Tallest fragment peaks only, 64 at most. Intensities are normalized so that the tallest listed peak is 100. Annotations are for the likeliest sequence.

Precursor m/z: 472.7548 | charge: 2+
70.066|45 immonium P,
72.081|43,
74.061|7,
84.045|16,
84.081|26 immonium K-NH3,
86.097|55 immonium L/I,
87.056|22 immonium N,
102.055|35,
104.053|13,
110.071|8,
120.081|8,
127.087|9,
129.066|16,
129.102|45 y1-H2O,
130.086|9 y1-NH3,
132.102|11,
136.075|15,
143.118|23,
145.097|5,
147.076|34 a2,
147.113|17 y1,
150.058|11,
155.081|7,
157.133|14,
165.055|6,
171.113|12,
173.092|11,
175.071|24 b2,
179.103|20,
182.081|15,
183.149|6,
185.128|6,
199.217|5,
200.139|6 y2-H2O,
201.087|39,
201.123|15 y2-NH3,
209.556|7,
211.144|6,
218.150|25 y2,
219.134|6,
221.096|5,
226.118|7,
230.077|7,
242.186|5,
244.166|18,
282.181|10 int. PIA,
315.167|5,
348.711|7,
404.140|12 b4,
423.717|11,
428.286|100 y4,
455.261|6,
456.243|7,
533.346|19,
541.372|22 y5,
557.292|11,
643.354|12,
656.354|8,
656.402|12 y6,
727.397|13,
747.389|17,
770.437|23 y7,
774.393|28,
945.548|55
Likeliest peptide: SSNDIPIAK
How sure: high, 99%
Chemical formula: C40H69N11O15
Monoisotopic mass: 943.4975 Da
Taxon: Homo sapiens

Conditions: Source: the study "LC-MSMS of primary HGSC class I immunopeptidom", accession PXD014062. Organism of origin: Homo sapiens. Conditions of this sample: material: ovarian tumor tissue; clinical group: high-grade serous ovarian carcinoma; extract: MHC class I immunoprecipitated peptides (W6/32). Digestion: none; peptides measured without protease treatment. The measurements were made on Q Exactive HF.